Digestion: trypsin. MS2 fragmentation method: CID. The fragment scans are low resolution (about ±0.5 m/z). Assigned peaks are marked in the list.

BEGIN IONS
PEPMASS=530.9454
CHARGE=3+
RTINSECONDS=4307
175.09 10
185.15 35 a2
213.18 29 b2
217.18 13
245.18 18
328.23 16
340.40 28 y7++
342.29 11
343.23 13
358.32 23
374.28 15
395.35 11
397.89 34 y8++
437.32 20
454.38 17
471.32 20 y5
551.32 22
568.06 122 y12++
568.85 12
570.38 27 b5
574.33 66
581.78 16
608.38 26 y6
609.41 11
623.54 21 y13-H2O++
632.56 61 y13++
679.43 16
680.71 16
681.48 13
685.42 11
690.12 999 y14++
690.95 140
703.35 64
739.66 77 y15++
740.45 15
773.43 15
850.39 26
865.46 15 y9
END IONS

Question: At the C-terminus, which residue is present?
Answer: Residue: arginine (R).

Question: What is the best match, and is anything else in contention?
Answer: IVDELGVADAHPAGAR
Conf.: very strong
Lower-ranked matches: nothing close

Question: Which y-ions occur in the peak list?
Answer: y5, y6, y7, y8, y9, y12, y13, y14 and y15.

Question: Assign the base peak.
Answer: The identity of the m/z 690.12 peak is y14++: the last 14 residues (DELGVADAHPAGAR), charge 2+.

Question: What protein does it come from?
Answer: 2-methylcitrate dehydratase (B9G79_06770, A0A1Z3N741, Bdellovibrio bacteriovorus), residues 422 to 437; the same sequence is also encoded elsewhere (other genes: 2).